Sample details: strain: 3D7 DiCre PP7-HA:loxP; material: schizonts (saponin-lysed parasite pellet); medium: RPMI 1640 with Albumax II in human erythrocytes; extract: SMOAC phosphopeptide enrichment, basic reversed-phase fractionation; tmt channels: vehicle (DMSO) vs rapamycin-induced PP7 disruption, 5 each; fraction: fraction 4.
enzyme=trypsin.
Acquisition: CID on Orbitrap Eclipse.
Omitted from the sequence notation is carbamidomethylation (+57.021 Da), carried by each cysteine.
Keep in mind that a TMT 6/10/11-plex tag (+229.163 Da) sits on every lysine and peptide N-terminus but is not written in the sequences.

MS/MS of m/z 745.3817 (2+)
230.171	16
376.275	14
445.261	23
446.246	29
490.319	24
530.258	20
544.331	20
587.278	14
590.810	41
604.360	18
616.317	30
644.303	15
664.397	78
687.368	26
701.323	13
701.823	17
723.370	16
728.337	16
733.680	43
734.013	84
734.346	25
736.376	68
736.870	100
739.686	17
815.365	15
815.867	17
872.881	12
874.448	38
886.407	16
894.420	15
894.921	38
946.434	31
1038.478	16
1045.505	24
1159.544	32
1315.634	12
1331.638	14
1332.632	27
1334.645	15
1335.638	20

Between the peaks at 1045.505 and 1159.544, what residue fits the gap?
Spacing 114.039 -> asparagine (N), residue mass 114.043.

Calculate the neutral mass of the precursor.
A neutral mass of 1488.749 Da follows from (m/z − 1.00728) × 2.

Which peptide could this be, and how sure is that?
TNVSNENNNVR
Estimated confidence: almost certain, 99%
Other possibilities: n/a

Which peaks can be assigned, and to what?
230.171 tag ion | 445.261 b2 | 544.331 b3 | 616.317 y5 | 728.337 y6-NH3 | 736.376 precursor-H2O++ | 736.870 precursor-NH3++ | 874.448 b6 | 946.434 y8 | 1045.505 y9 | 1159.544 y10 | 1315.634 b10

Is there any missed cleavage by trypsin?
No, none.

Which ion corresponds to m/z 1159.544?
The identity of the m/z 1159.544 peak is y10: the last 10 residues (NVSNENNNVR), charge 1+.

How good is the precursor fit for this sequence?
Referenced to the computed m/z of 745.3815, the error is +0.3 ppm.

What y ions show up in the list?
y5, y8, y9 and y10.